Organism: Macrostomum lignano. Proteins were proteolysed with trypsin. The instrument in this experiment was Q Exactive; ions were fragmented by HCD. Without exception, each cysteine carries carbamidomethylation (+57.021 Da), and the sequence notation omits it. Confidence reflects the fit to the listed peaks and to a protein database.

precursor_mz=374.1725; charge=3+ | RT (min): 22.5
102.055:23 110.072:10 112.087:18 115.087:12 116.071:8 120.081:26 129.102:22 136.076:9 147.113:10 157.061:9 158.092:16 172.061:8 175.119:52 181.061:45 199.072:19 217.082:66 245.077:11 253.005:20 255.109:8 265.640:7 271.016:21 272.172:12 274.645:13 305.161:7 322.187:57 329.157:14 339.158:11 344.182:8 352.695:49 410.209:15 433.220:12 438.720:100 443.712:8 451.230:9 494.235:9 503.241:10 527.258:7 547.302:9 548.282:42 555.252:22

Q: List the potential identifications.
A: DEGDRPEFR (99%)

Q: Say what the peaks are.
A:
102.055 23 E immonium
110.072 10 unknown
112.087 18 R-NH3 immonium
115.087 12 unknown
116.071 8 unknown
120.081 26 F immonium
129.102 22 unknown
136.076 9 unknown
147.113 10 unknown
157.061 9 unknown
158.092 16 y1-NH3
172.061 8 unknown
175.119 52 y1
181.061 45 unknown
199.072 19 unknown
217.082 66 a2
245.077 11 b2
253.005 20 unknown
255.109 8 unknown
265.640 7 y4-H2O^2
271.016 21 unknown
272.172 12 unknown
274.645 13 y4^2
305.161 7 y2-NH3
322.187 57 y2
329.157 14 int. GDR
339.158 11 unknown
344.182 8 y5-NH3^2
352.695 49 y5^2
410.209 15 y6^2
433.220 12 y3-H2O
438.720 100 y7^2
443.712 8 unknown
451.230 9 y3
494.235 9 y8-H2O^2
503.241 10 y8^2
527.258 7 unknown
547.302 9 unknown
548.282 42 y4
555.252 22 unknown

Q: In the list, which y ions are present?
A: y1, y2, y3, y4, y5, y6, y7 and y8.

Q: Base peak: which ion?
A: Identity of m/z 438.720: y7^2 - the last 7 residues (GDRPEFR), charge 2+.

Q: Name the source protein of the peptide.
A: RRM domain-containing protein (A0A1I8FDY9), residues 528 to 536 (not unique: other genes encoding it, 7).